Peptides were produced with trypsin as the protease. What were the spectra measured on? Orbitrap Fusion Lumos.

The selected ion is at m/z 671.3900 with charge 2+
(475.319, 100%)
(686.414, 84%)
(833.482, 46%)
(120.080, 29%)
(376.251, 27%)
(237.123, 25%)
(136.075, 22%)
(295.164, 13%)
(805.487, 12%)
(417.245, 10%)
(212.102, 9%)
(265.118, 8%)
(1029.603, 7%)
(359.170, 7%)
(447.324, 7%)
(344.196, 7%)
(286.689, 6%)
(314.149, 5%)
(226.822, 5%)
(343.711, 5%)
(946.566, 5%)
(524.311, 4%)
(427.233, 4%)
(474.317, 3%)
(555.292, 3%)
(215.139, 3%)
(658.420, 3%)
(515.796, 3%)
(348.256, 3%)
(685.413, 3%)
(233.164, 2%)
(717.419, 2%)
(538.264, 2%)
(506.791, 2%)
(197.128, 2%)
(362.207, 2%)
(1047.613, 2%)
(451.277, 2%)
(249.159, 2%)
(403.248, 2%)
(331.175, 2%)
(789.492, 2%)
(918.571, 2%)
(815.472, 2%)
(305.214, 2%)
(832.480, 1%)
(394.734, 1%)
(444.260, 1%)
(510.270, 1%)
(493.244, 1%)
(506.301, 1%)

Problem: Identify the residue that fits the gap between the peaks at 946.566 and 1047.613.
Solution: The spacing of 101.047 matches threonine (T), whose residue mass is 101.048.

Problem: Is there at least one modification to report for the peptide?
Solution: Yes: a TMTpro tag on the N-terminus.

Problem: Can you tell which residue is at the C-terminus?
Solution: Residue: leucine or isoleucine (L/I).

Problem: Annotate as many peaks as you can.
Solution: y(2) = 295.164; b(1) = 376.251; b(2) = 475.319; b(4) = 686.414; b(5) = 833.482; b(6) = 946.566; b(7) = 1047.613; b(5)-H2O = 815.472; b(7)-H2O = 1029.603; a(1) = 348.256; a(2) = 447.324; a(4) = 658.420; a(5) = 805.487; a(6) = 918.571; VP internal = 197.128; PN internal = 212.102; IT internal = 215.139; TY-CO internal = 237.123; TY internal = 265.118; FIT-H2O internal = 344.196; PNF internal = 359.170; FIT internal = 362.207; Imm-F = 120.080; Imm-Y = 136.075; cleaved tag = 305.214

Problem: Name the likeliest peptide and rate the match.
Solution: (tmtpro)-AVPNFITYI [confident, 99%]

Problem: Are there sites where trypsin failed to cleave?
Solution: It has none.

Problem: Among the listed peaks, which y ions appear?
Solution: y2.